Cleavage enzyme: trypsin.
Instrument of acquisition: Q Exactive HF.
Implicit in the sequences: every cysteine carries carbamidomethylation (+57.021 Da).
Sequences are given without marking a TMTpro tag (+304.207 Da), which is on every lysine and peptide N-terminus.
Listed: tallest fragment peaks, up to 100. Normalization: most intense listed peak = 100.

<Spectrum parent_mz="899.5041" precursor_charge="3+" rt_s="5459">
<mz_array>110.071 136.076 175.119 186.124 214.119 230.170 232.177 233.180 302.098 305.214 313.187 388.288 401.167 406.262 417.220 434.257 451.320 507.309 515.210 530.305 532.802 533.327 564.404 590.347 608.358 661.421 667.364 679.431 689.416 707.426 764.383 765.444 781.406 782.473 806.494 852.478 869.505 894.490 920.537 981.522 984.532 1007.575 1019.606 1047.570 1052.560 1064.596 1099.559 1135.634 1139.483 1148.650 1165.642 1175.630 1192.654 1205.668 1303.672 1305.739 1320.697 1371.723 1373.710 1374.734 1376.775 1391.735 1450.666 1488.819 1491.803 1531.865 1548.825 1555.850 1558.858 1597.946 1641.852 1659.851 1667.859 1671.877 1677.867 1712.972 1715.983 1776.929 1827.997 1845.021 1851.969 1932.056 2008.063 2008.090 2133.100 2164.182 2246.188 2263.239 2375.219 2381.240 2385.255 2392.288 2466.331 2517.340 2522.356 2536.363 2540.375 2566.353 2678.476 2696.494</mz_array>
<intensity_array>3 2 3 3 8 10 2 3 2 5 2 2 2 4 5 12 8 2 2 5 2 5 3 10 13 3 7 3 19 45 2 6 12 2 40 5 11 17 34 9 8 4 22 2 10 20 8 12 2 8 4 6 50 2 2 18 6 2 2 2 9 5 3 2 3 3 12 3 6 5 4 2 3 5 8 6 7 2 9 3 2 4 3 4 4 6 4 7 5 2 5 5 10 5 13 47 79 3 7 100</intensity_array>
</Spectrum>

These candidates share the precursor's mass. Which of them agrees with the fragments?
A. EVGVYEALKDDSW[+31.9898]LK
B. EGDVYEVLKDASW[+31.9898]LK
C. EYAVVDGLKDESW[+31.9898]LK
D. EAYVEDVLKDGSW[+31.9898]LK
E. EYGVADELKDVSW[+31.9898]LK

A

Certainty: 90%
Peak annotations: imm Y 136.076, tag ion 305.214, a1 406.262, b1 434.257, y1 451.320, b2 533.327, y2 564.404, b3 590.347, a4 661.421, b4 689.416, y3-NH3 765.444, y3 782.473, b5 852.478, y4 869.505, b6 981.522, y5 984.532, b7 1052.560, y6 1099.559, b8 1165.642, y7 1531.865, b9 1597.946, b10 1712.972, y9 1715.983, b11 1827.997, y10 1845.021, y11 2008.090, b13 2133.100, y13 2164.182, b14 2246.188, y14 2263.239, precursor 2696.494